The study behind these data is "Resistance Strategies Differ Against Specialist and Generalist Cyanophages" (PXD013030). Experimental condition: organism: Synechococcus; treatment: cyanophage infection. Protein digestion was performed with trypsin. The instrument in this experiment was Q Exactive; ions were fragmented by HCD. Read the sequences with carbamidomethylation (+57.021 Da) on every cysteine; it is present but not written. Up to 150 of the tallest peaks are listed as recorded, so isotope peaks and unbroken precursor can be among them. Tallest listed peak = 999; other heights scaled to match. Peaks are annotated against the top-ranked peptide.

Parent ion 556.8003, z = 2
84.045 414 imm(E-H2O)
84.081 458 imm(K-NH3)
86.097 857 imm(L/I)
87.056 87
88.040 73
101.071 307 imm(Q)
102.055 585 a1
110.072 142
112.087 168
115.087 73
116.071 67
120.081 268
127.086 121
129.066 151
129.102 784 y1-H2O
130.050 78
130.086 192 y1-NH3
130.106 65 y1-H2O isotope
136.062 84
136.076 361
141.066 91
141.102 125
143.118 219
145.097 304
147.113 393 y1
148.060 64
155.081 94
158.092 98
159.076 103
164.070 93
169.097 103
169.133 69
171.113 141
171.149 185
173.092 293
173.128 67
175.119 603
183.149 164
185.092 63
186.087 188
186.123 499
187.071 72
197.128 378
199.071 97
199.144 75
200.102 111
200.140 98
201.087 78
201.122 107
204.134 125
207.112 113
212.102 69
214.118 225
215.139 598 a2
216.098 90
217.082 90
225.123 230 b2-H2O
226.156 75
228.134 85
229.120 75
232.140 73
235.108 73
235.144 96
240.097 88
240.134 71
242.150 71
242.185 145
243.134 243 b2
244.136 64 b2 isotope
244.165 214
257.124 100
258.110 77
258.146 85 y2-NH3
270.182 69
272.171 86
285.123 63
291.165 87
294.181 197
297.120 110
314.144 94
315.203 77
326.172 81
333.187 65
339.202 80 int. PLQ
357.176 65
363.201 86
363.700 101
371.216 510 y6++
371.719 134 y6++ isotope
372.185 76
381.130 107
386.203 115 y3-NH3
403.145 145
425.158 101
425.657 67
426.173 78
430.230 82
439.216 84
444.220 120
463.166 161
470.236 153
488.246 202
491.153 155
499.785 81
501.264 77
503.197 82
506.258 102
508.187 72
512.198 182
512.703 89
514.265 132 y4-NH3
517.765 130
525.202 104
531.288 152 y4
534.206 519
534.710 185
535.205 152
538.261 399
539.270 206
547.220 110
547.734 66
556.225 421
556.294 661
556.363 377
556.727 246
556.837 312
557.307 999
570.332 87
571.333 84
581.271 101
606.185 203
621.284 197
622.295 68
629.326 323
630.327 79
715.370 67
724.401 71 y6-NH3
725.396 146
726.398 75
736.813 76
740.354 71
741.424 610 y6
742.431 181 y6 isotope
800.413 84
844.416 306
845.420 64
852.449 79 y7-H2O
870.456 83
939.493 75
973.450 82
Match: ELEPLQQQK, fairly confident
Mods: none
Monoisotopic mass: 1111.5873 Da
Intensity explained: 28%
Bonds covered: 4 of 8
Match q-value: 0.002
Order not fixed by the main ion series: E1-L2, P4-L5